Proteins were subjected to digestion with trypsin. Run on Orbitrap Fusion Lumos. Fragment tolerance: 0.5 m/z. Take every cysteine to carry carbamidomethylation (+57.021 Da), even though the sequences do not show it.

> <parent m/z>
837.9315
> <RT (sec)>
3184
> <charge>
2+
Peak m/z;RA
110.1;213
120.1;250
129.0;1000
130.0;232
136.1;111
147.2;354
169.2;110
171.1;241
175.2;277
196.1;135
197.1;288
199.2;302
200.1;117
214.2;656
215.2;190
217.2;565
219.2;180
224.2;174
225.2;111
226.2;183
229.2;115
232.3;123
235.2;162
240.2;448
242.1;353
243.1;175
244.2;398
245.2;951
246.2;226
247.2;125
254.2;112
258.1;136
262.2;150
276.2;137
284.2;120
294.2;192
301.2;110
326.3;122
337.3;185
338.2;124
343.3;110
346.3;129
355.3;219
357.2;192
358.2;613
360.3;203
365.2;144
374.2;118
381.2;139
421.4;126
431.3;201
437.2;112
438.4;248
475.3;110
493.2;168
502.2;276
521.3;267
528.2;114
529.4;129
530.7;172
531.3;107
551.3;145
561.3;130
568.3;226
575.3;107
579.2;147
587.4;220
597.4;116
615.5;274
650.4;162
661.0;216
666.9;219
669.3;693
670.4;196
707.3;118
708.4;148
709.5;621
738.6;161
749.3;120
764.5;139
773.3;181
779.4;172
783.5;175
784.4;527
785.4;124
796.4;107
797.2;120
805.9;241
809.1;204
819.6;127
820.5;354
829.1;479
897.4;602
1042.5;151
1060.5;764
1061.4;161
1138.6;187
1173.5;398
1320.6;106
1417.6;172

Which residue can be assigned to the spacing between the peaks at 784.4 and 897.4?
A difference of 113.0 is observed; it matches leucine or isoleucine (L/I), residue mass 113.1.

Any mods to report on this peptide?
No reportable modification.

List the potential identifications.
EKPFLYLDTHAGAGR
Estimated confidence: 0.99
Alternative assignments: -

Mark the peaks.
110.1 imm H, 120.1 imm F, 136.1 imm Y, 175.2 y1, 214.2 y2-H2O, 240.2 b2-H2O, 258.1 b2, 337.3 b3-H2O, 355.3 b3, 360.3 y4, 431.3 y5, 502.2 b4, 551.3 y6-NH3, 568.3 y6, 587.4 y11++ or a5, 597.4 b5-H2O, 615.5 b5, 661.0 y12++, 669.3 y7, 670.4 y7 M+1, 709.5 y13++, 784.4 y8, 785.4 y8 M+1, 829.1 precursor-H2O++, 897.4 y9, 1042.5 y10-H2O, 1060.5 y10, 1061.4 y10 M+1, 1173.5 y11, 1320.6 y12, 1417.6 y13

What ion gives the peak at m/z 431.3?
Ion y5 is the peak at m/z 431.3: the last 5 residues (AGAGR), charge 1+.

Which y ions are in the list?
y1, y4, y5, y6, y7, y8, y9, y10, y11, y12 and y13.